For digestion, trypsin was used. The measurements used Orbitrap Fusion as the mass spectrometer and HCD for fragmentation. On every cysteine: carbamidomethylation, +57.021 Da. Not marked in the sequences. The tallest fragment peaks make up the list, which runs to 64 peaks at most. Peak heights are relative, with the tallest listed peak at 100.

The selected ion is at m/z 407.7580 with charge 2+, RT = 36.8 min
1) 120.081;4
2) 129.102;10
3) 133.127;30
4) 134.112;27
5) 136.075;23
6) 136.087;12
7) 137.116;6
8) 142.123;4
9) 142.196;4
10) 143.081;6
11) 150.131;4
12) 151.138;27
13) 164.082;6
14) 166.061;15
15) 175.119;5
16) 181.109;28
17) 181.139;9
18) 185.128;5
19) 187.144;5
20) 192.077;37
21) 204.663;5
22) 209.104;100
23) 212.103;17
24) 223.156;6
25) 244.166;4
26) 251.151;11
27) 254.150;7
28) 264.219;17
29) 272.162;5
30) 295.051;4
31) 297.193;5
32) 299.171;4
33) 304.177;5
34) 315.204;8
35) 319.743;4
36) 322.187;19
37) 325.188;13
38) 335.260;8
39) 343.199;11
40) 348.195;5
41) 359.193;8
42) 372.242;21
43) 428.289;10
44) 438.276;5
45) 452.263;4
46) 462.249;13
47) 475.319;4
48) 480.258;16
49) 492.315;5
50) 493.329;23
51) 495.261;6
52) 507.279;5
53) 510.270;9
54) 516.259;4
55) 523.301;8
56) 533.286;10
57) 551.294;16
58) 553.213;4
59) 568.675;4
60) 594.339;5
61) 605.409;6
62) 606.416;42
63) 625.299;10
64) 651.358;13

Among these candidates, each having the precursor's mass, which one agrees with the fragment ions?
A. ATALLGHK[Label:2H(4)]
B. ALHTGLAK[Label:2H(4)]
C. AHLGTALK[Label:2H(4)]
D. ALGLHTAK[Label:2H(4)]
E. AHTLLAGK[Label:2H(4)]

C - AHLGTALK[Label:2H(4)].

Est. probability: 0.99
What each peak is: 133.13 y1-H2O+ | 134.11 y1-NH3+ | 151.14 y1+ | 181.11 a2+ | 185.13 internal AL | 209.10 b2+ | 223.16 internal HL-CO | 251.15 internal HL | 254.15 internal LGT-H2O | 264.22 y2+ | 272.16 internal LGT | 304.18 b3-H2O+ | 322.19 b3+ | 335.26 y3+ | 343.20 internal LGTA | 372.24 y7++ | 452.26 a5+ | 462.25 b5-H2O+ | 475.32 y5-H2O+ | 480.26 b5+ | 493.33 y5+ | 523.30 a6+ | 533.29 b6-H2O+ | 551.29 b6+ | 606.42 y6+